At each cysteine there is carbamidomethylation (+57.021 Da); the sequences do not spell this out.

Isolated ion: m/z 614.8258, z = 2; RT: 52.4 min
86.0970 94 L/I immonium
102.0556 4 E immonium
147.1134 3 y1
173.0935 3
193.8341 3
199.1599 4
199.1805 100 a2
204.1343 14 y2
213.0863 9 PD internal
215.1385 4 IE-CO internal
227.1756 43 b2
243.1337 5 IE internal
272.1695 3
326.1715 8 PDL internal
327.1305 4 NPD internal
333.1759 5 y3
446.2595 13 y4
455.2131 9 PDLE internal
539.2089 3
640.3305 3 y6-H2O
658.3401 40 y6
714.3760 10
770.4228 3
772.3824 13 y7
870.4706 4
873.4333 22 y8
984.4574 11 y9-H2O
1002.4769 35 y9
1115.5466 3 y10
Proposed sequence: LIETNPDLEGK [99%]
Modifications: none; Molecular formula: C53H89N13O20; Error: +1.9 ppm; Share of listed intensity explained: 93%; Bond coverage: 9 of 10; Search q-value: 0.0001; Source protein: Sugar ABC transporter substrate-binding protein (F6W70_13475, A0AAD3ZYE5)

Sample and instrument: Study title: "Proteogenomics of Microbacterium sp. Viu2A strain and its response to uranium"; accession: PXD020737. The sample material stems from Microbacterium sp. Experimental condition: strain: Viu2A. Proteolytic enzyme: trypsin. For these measurements the instrument was Q Exactive HF.